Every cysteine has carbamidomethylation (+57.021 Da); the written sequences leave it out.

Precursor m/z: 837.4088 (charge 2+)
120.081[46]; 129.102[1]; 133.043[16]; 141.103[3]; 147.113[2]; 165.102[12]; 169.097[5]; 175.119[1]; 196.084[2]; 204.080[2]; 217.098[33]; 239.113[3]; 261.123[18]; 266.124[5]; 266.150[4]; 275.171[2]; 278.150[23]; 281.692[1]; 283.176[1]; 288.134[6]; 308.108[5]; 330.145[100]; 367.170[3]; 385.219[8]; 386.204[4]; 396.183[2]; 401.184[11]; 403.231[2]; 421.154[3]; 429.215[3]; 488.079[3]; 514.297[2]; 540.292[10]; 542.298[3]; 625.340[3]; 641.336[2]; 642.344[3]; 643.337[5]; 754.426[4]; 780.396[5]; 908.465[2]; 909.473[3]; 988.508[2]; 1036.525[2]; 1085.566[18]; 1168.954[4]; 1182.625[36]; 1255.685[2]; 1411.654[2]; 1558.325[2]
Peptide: [Acetyl]-AFCAPPAYLTHQQK, probability 0.99
PTMs: acetylation on the N-terminus; Chemical formula: C76H112N20O21S; Calculated monoisotopic mass: 1672.8032 Da; Mass error: -0.1 ppm; Explained intensity: 42%; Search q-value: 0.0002; Organism: Mus musculus; Order not fixed by the main ion series: A1-F2, P6-Y8
Peak identities: {"120.08": "immonium F", "129.10": "y1-H2O", "133.04": "immonium C(cam)", "147.11": "y1", "261.12": "b2", "266.15": "int(APP)", "275.17": "y2", "367.17": "int(THQ)", "385.22": "y3-H2O", "386.20": "y3-NH3", "403.23": "y3", "421.15": "b3", "429.22": "int(PPAY)", "540.29": "y4", "542.30": "int(PPAYL)", "641.34": "y5", "754.43": "y6", "1085.57": "y9", "1182.63": "y10"}

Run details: Taxon: Mus musculus. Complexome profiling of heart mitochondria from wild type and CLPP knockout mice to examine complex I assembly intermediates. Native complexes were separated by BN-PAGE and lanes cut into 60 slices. Sample conditions: material: heart mitochondria; extract: digitonin, BN-PAGE gel slices. Digested with trypsin. Instrument for these spectra: Q Exactive. The software merged each recognised isotope cluster into one peak at charge 1.